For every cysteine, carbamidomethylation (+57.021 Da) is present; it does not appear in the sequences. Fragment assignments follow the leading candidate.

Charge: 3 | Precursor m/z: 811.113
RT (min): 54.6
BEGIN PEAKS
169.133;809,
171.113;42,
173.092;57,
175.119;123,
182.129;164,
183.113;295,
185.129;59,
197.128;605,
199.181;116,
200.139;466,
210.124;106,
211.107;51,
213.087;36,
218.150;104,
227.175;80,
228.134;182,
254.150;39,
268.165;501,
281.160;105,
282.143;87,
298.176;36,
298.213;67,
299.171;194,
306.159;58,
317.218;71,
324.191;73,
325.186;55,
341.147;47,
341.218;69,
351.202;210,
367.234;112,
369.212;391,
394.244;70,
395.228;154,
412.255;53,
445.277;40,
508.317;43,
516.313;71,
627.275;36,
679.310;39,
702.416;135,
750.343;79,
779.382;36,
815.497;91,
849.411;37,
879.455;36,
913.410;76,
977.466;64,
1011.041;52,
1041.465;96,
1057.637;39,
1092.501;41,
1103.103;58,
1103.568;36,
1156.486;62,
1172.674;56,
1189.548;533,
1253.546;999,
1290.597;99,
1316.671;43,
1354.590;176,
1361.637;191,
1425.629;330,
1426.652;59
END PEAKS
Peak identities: 218.150 = y2 +AK; 317.218 = y3 +V; 445.277 = y4 +Q; 516.313 = y5 +A; 702.416 = y7 +SV; 815.497 = y8 +L; 1057.637 = y10 +NK; 228.134 = b2 +QV; 299.171 = b3 +A; 412.255 = b4 +L; 210.124 = b2-H2O; 211.107 = b2-NH3; 281.160 = b3-H2O; 282.143 = b3-NH3; 394.244 = b4-H2O; 395.228 = b4-NH3; 508.317 = b5-NH3; 879.455 = b8-H2O; 200.139 = a2; 298.213 = ALL internal
ID: QVALLEQDYAKDNKLSVAQVAK
Chance of being right: 0.99
PTMs: none | Calculated monoisotopic mass: 2430.3118 Da | Explained intensity: 23% | Cleavages seen: 10 of 21 | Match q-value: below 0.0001 | Measured neutral mass: 2430.317 Da | Order not shown by the fragments: Q1-V2, L5-D12, N13-K14, S16-V17, A21-K22
Probably mixed in: PVATPDQYAEM[Oxidation]LDR (2+), giving 175.119 = y1; 197.128 = b2; 268.165 = b3; 369.212 = b4; 679.310 = y5; 750.343 = y6; 913.410 = y7; 1041.465 = y8; 1156.486 = y9; 1253.546 = y10; 1354.590 = y11; 1425.629 = y12

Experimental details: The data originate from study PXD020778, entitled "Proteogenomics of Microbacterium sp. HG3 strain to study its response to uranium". Source species: Microbacterium sp. Recorded for this sample: strain: HG3. Proteolysis was carried out with trypsin. These spectra were measured on Q Exactive HF.